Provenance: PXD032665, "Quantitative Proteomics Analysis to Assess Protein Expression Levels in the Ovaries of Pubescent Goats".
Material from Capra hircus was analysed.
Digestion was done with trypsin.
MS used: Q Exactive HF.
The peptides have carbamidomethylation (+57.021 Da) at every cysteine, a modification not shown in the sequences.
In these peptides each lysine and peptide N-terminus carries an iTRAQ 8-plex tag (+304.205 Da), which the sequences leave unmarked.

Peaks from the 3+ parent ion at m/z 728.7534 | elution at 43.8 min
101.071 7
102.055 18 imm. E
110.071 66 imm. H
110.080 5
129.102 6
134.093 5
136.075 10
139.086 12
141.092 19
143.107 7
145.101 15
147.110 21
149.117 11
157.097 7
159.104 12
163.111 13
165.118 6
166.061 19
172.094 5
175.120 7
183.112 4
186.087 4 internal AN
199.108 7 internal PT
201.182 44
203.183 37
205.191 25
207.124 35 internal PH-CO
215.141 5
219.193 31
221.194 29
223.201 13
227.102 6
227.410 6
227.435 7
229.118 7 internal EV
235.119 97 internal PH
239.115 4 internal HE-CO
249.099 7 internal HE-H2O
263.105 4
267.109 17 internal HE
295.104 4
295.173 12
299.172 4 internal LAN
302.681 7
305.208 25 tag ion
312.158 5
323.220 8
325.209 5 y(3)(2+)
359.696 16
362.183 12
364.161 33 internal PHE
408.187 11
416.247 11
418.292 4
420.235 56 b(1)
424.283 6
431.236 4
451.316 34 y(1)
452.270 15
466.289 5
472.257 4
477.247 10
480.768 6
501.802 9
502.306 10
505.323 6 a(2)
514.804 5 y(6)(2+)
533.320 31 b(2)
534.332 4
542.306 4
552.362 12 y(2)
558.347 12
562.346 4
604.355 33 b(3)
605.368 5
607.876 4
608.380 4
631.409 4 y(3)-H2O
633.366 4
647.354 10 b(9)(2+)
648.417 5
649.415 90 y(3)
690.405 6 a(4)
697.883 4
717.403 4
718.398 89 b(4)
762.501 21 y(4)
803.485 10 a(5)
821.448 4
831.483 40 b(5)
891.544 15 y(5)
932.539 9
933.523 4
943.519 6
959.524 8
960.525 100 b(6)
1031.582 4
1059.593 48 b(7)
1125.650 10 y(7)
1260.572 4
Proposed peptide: DLANLEVPHELPTK
Chance of being right: 0.99
Molecular formula: C84[13C]14H162N24[15N]2O29; Calculated mass: 2183.2411 Da; Error: -1.3 ppm; Bond coverage: 13 of 13; Protein match: GATA zinc finger domain containing 2B (GATAD2B, A0A8C2RE26); Location: 53-66; Residues whose order the peaks leave open: none